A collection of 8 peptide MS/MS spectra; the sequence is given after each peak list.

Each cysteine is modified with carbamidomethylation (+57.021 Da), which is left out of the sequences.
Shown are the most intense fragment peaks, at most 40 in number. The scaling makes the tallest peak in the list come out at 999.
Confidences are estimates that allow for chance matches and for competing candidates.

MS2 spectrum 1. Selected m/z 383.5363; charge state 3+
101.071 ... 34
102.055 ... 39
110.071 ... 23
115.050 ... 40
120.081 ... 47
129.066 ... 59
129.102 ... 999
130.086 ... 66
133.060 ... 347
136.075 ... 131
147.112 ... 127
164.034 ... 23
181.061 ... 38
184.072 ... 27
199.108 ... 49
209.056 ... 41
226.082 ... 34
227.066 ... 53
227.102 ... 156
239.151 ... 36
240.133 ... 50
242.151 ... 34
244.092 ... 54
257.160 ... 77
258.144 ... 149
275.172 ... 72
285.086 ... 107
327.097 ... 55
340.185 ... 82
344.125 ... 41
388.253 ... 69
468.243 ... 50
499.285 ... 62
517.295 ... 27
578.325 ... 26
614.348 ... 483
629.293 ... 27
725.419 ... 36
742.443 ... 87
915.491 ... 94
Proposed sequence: DQYKPEIQK (very high)
Ions assigned:
101.071 ... 34 (Q immonium)
102.055 ... 39 (E immonium)
110.071 ... 23 (unknown)
115.050 ... 40 (unknown)
120.081 ... 47 (unknown)
129.066 ... 59 (unknown)
129.102 ... 999 (y(1)-H2O)
130.086 ... 66 (y(1)-NH3)
133.060 ... 347 (unknown)
136.075 ... 131 (Y immonium)
147.112 ... 127 (y(1))
164.034 ... 23 (unknown)
181.061 ... 38 (unknown)
184.072 ... 27 (unknown)
199.108 ... 49 (unknown)
209.056 ... 41 (unknown)
226.082 ... 34 (b(2)-H2O)
227.066 ... 53 (b(2)-NH3)
227.102 ... 156 (unknown)
239.151 ... 36 (unknown)
240.133 ... 50 (unknown)
242.151 ... 34 (unknown)
244.092 ... 54 (b(2))
257.160 ... 77 (y(2)-H2O)
258.144 ... 149 (y(2)-NH3)
275.172 ... 72 (y(2))
285.086 ... 107 (unknown)
327.097 ... 55 (unknown)
340.185 ... 82 (PEI internal)
344.125 ... 41 (unknown)
388.253 ... 69 (y(3))
468.243 ... 50 (PEIQ internal)
499.285 ... 62 (y(4)-H2O)
517.295 ... 27 (y(4))
578.325 ... 26 (unknown)
614.348 ... 483 (y(5))
629.293 ... 27 (unknown)
725.419 ... 36 (y(6)-NH3)
742.443 ... 87 (y(6))
915.491 ... 94 (unknown)

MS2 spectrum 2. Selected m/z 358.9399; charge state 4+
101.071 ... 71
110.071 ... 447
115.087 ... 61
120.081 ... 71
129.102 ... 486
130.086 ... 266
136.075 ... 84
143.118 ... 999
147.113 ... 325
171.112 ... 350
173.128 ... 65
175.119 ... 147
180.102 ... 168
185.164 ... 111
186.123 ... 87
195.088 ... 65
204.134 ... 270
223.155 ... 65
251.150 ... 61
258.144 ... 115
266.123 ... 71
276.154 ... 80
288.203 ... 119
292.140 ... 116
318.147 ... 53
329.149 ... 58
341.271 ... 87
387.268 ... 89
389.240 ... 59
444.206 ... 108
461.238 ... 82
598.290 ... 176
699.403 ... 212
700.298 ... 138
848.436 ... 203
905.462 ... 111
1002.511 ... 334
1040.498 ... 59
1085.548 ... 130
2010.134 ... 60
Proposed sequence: IGIM[Oxidation]PGHIHQEGK (very high)
Ions assigned:
101.071 ... 71 (Q immonium)
110.071 ... 447 (H immonium)
115.087 ... 61 (unknown)
120.081 ... 71 (unknown)
129.102 ... 486 (y(1)-H2O)
130.086 ... 266 (y(1)-NH3)
136.075 ... 84 (unknown)
143.118 ... 999 (a(2))
147.113 ... 325 (y(1))
171.112 ... 350 (b(2))
173.128 ... 65 (unknown)
175.119 ... 147 (unknown)
180.102 ... 168 (unknown)
185.164 ... 111 (unknown)
186.123 ... 87 (y(2)-H2O)
195.088 ... 65 (GH internal)
204.134 ... 270 (y(2))
223.155 ... 65 (HI-CO internal)
251.150 ... 61 (HI internal)
258.144 ... 115 (unknown)
266.123 ... 71 (HQ internal)
276.154 ... 80 (unknown)
288.203 ... 119 (unknown)
292.140 ... 116 (PGH internal)
318.147 ... 53 (GIM[Oxidation] internal)
329.149 ... 58 (unknown)
341.271 ... 87 (unknown)
387.268 ... 89 (unknown)
389.240 ... 59 (unknown)
444.206 ... 108 (y(4)-NH3)
461.238 ... 82 (y(4))
598.290 ... 176 (y(5))
699.403 ... 212 (unknown)
700.298 ... 138 (unknown)
848.436 ... 203 (y(7))
905.462 ... 111 (y(8))
1002.511 ... 334 (y(9))
1040.498 ... 59 (unknown)
1085.548 ... 130 (y(10)-CH4SO)
2010.134 ... 60 (unknown)

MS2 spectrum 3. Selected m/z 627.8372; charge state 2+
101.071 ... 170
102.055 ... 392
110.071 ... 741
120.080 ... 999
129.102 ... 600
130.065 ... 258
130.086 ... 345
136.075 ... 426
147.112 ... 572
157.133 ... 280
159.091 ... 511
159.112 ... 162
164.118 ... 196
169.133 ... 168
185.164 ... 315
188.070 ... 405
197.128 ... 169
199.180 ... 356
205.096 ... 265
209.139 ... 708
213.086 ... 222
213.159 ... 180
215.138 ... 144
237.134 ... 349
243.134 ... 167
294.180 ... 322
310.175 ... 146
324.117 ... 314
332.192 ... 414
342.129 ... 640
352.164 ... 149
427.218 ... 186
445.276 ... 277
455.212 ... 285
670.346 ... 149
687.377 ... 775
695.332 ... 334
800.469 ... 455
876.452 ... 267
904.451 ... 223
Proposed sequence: [Gln->pyro-Glu]-QTELLNQLGQK (very high)
Ions assigned:
101.071 ... 170 (Q immonium)
102.055 ... 392 (E immonium)
110.071 ... 741 (unknown)
120.080 ... 999 (unknown)
129.102 ... 600 (y(1)-H2O)
130.065 ... 258 (unknown)
130.086 ... 345 (y(1)-NH3)
136.075 ... 426 (unknown)
147.112 ... 572 (y(1))
157.133 ... 280 (unknown)
159.091 ... 511 (unknown)
159.112 ... 162 (unknown)
164.118 ... 196 (unknown)
169.133 ... 168 (unknown)
185.164 ... 315 (unknown)
188.070 ... 405 (unknown)
197.128 ... 169 (unknown)
199.180 ... 356 (unknown)
205.096 ... 265 (unknown)
209.139 ... 708 (unknown)
213.086 ... 222 (b(2))
213.159 ... 180 (unknown)
215.138 ... 144 (unknown)
237.134 ... 349 (unknown)
243.134 ... 167 (unknown)
294.180 ... 322 (unknown)
310.175 ... 146 (unknown)
324.117 ... 314 (b(3)-H2O)
332.192 ... 414 (y(3))
342.129 ... 640 (b(3))
352.164 ... 149 (unknown)
427.218 ... 186 (a(4))
445.276 ... 277 (y(4))
455.212 ... 285 (b(4))
670.346 ... 149 (y(6)-NH3)
687.377 ... 775 (y(6))
695.332 ... 334 (unknown)
800.469 ... 455 (unknown)
876.452 ... 267 (unknown)
904.451 ... 223 (unknown)

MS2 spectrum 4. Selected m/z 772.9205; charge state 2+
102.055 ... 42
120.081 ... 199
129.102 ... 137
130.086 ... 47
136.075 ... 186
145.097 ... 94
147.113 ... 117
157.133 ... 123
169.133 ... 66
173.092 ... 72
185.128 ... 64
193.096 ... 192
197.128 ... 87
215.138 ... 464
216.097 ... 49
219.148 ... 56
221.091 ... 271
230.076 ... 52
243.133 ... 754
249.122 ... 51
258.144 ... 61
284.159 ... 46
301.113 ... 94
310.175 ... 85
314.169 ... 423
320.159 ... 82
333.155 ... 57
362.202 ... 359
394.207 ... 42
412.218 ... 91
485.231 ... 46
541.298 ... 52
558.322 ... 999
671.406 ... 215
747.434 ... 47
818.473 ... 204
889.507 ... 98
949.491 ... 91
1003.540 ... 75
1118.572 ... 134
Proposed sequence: LEALDNAFLPVSQK (very high)
Ions assigned:
102.055 ... 42 (E immonium)
120.081 ... 199 (F immonium)
129.102 ... 137 (y(1)-H2O)
130.086 ... 47 (y(1)-NH3)
136.075 ... 186 (unknown)
145.097 ... 94 (unknown)
147.113 ... 117 (y(1))
157.133 ... 123 (AL-CO internal)
169.133 ... 66 (PV-CO internal)
173.092 ... 72 (unknown)
185.128 ... 64 (AL internal)
193.096 ... 192 (unknown)
197.128 ... 87 (PV internal)
215.138 ... 464 (a(2))
216.097 ... 49 (SQ internal)
219.148 ... 56 (unknown)
221.091 ... 271 (unknown)
230.076 ... 52 (DN internal)
243.133 ... 754 (b(2))
249.122 ... 51 (unknown)
258.144 ... 61 (y(2)-NH3)
284.159 ... 46 (PVS internal)
301.113 ... 94 (DNA internal)
310.175 ... 85 (unknown)
314.169 ... 423 (b(3))
320.159 ... 82 (unknown)
333.155 ... 57 (NAF internal)
362.202 ... 359 (y(3))
394.207 ... 42 (unknown)
412.218 ... 91 (PVSQ internal)
485.231 ... 46 (unknown)
541.298 ... 52 (y(5)-NH3)
558.322 ... 999 (y(5))
671.406 ... 215 (y(6))
747.434 ... 47 (unknown)
818.473 ... 204 (y(7))
889.507 ... 98 (y(8))
949.491 ... 91 (unknown)
1003.540 ... 75 (unknown)
1118.572 ... 134 (y(10))

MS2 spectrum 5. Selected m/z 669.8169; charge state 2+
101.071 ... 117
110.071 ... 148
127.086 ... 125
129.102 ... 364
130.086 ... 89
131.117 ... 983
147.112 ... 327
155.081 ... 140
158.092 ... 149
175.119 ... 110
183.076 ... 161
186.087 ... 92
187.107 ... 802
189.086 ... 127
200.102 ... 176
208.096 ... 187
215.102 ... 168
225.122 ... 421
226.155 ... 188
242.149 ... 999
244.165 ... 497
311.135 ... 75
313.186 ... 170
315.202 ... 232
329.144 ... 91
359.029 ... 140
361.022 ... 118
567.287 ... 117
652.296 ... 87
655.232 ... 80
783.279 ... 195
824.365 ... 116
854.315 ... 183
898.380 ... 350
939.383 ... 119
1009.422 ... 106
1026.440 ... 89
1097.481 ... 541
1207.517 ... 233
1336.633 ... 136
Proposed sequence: LQAQDDTHDAPK (very high)
Ions assigned:
101.071 ... 117 (Q immonium)
110.071 ... 148 (H immonium)
127.086 ... 125 (unknown)
129.102 ... 364 (y(1)-H2O)
130.086 ... 89 (y(1)-NH3)
131.117 ... 983 (unknown)
147.112 ... 327 (y(1))
155.081 ... 140 (unknown)
158.092 ... 149 (unknown)
175.119 ... 110 (unknown)
183.076 ... 161 (unknown)
186.087 ... 92 (unknown)
187.107 ... 802 (unknown)
189.086 ... 127 (unknown)
200.102 ... 176 (QA internal)
208.096 ... 187 (unknown)
215.102 ... 168 (unknown)
225.122 ... 421 (b(2)-NH3)
226.155 ... 188 (y(2)-H2O)
242.149 ... 999 (b(2))
244.165 ... 497 (y(2))
311.135 ... 75 (unknown)
313.186 ... 170 (b(3))
315.202 ... 232 (y(3))
329.144 ... 91 (unknown)
359.029 ... 140 (unknown)
361.022 ... 118 (unknown)
567.287 ... 117 (y(5))
652.296 ... 87 (unknown)
655.232 ... 80 (unknown)
783.279 ... 195 (unknown)
824.365 ... 116 (unknown)
854.315 ... 183 (unknown)
898.380 ... 350 (y(8))
939.383 ... 119 (unknown)
1009.422 ... 106 (y(9)-NH3)
1026.440 ... 89 (y(9))
1097.481 ... 541 (y(10))
1207.517 ... 233 (unknown)
1336.633 ... 136 (unknown)

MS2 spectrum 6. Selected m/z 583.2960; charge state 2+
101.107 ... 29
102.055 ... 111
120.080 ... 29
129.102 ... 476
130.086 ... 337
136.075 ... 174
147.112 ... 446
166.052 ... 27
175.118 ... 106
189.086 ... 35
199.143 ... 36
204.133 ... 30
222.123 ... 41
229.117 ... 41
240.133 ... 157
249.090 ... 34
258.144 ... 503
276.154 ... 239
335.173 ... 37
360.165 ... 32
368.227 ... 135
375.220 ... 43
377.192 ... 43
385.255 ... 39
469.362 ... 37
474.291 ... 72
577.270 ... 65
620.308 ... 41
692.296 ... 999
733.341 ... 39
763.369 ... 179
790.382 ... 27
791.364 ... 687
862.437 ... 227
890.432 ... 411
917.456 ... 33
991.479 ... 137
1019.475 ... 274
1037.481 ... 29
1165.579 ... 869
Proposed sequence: YGRAEDVVEK (very high)
Ions assigned:
101.107 ... 29 (K immonium)
102.055 ... 111 (E immonium)
120.080 ... 29 (unknown)
129.102 ... 476 (y(1)-H2O)
130.086 ... 337 (y(1)-NH3)
136.075 ... 174 (Y immonium)
147.112 ... 446 (y(1))
166.052 ... 27 (unknown)
175.118 ... 106 (unknown)
189.086 ... 35 (unknown)
199.143 ... 36 (VV internal)
204.133 ... 30 (unknown)
222.123 ... 41 (unknown)
229.117 ... 41 (VE internal)
240.133 ... 157 (unknown)
249.090 ... 34 (unknown)
258.144 ... 503 (y(2)-H2O)
276.154 ... 239 (y(2))
335.173 ... 37 (unknown)
360.165 ... 32 (b(3)-NH3)
368.227 ... 135 (unknown)
375.220 ... 43 (y(3))
377.192 ... 43 (b(3))
385.255 ... 39 (unknown)
469.362 ... 37 (unknown)
474.291 ... 72 (y(4))
577.270 ... 65 (b(5))
620.308 ... 41 (unknown)
692.296 ... 999 (b(6))
733.341 ... 39 (unknown)
763.369 ... 179 (a(7))
790.382 ... 27 (unknown)
791.364 ... 687 (b(7))
862.437 ... 227 (a(8))
890.432 ... 411 (b(8))
917.456 ... 33 (unknown)
991.479 ... 137 (a(9))
1019.475 ... 274 (b(9))
1037.481 ... 29 (unknown)
1165.579 ... 869 (p)

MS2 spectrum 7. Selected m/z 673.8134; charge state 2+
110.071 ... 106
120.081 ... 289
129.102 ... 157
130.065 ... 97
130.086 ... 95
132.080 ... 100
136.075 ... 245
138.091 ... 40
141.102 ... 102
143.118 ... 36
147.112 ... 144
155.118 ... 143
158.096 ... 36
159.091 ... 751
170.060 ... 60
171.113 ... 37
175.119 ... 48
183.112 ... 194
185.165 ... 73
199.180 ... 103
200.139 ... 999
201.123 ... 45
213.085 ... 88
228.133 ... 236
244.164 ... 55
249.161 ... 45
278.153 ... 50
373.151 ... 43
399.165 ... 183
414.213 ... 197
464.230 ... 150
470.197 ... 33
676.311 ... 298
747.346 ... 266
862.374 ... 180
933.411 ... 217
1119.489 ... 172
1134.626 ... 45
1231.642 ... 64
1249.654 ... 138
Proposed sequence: NLWADAPDWMK (very high)
Ions assigned:
110.071 ... 106 (unknown)
120.081 ... 289 (unknown)
129.102 ... 157 (y(1)-H2O)
130.065 ... 97 (unknown)
130.086 ... 95 (y(1)-NH3)
132.080 ... 100 (unknown)
136.075 ... 245 (unknown)
138.091 ... 40 (unknown)
141.102 ... 102 (unknown)
143.118 ... 36 (unknown)
147.112 ... 144 (y(1))
155.118 ... 143 (unknown)
158.096 ... 36 (unknown)
159.091 ... 751 (W immonium)
170.060 ... 60 (unknown)
171.113 ... 37 (unknown)
175.119 ... 48 (unknown)
183.112 ... 194 (unknown)
185.165 ... 73 (unknown)
199.180 ... 103 (unknown)
200.139 ... 999 (a(2))
201.123 ... 45 (unknown)
213.085 ... 88 (PD internal)
228.133 ... 236 (b(2))
244.164 ... 55 (unknown)
249.161 ... 45 (unknown)
278.153 ... 50 (y(2))
373.151 ... 43 (WAD internal)
399.165 ... 183 (PDW internal)
414.213 ... 197 (b(3))
464.230 ... 150 (y(3))
470.197 ... 33 (unknown)
676.311 ... 298 (y(5))
747.346 ... 266 (y(6))
862.374 ... 180 (y(7))
933.411 ... 217 (y(8))
1119.489 ... 172 (y(9))
1134.626 ... 45 (unknown)
1231.642 ... 64 (unknown)
1249.654 ... 138 (unknown)

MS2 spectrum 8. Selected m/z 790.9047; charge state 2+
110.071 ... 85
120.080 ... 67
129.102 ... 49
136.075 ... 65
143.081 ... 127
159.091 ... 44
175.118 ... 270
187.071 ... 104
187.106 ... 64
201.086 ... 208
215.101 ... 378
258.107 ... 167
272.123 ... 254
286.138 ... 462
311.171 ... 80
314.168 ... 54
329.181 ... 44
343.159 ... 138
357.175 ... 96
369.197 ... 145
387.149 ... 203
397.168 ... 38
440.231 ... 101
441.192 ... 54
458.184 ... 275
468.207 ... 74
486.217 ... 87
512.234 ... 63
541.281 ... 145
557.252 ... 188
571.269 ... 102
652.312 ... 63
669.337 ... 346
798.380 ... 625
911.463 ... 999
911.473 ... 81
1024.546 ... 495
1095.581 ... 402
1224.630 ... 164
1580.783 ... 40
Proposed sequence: VDAAEAIIEQTAGHR (very high)
Ions assigned:
110.071 ... 85 (H immonium)
120.080 ... 67 (unknown)
129.102 ... 49 (unknown)
136.075 ... 65 (unknown)
143.081 ... 127 (AA internal)
159.091 ... 44 (unknown)
175.118 ... 270 (y(1))
187.071 ... 104 (DA internal)
187.106 ... 64 (a(2))
201.086 ... 208 (AE internal)
215.101 ... 378 (b(2))
258.107 ... 167 (EQ internal)
272.123 ... 254 (AAE internal)
286.138 ... 462 (b(3))
311.171 ... 80 (unknown)
314.168 ... 54 (EAI internal)
329.181 ... 44 (a(4))
343.159 ... 138 (AAEA internal)
357.175 ... 96 (b(4))
369.197 ... 145 (y(3))
387.149 ... 203 (DAAE internal)
397.168 ... 38 (unknown)
440.231 ... 101 (y(4))
441.192 ... 54 (unknown)
458.184 ... 275 (unknown)
468.207 ... 74 (b(5)-H2O)
486.217 ... 87 (b(5))
512.234 ... 63 (unknown)
541.281 ... 145 (y(5))
557.252 ... 188 (b(6))
571.269 ... 102 (unknown)
652.312 ... 63 (y(6)-NH3)
669.337 ... 346 (y(6))
798.380 ... 625 (y(7))
911.463 ... 999 (y(8))
911.473 ... 81 (unknown)
1024.546 ... 495 (y(9))
1095.581 ... 402 (y(10))
1224.630 ... 164 (y(11))
1580.783 ... 40 (p)

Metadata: Protein cleavage by trypsin. MS instrument: Q Exactive. The peak lists were processed by MaxQuant, which moves fragments of known charge to their 1+ m/z.